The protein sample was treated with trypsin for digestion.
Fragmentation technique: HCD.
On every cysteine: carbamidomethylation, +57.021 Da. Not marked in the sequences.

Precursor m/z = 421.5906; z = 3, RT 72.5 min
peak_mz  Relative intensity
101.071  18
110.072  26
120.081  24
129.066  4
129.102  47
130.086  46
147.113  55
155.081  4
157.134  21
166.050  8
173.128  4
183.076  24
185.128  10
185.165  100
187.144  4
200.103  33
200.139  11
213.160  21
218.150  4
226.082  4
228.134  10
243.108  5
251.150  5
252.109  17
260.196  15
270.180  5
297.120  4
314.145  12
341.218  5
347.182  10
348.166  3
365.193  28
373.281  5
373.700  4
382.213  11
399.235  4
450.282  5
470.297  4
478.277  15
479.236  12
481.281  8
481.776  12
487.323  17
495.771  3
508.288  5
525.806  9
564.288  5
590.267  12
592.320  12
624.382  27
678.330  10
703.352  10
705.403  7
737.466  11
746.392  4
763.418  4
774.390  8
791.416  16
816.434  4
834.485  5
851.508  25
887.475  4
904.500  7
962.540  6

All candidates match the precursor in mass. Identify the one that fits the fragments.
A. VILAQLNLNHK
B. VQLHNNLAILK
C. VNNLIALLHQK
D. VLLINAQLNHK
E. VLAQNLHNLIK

E fits best. For the b and y ions, the match counts are 3 for A, 8 for B, 1 for C, 3 for D and 10 for E.

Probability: 0.99
Marked peaks: 101.071 -> immonium Q, 110.072 -> immonium H, 129.102 -> y1-H2O, 130.086 -> y1-NH3, 147.113 -> y1, 157.134 -> internal LA-CO, 185.128 -> internal LA, 185.165 -> a2, 187.144 -> y3(2+), 200.103 -> internal AQ, 200.139 -> internal NL-CO, 213.160 -> b2, 228.134 -> internal NL, 243.108 -> internal QN, 251.150 -> internal LH, 252.109 -> internal HN, 260.196 -> y2, 314.145 -> internal AQN, 341.218 -> internal NLI, 365.193 -> internal NLH, 373.281 -> y3, 470.297 -> y4-NH3, 478.277 -> internal LHNL, 479.236 -> internal NLHN, 481.776 -> y8-NH3(2+), 487.323 -> y4, 508.288 -> b5-H2O, 525.806 -> y9(2+), 624.382 -> y5, 737.466 -> y6, 834.485 -> y7-NH3, 851.508 -> y7, 962.540 -> y8-NH3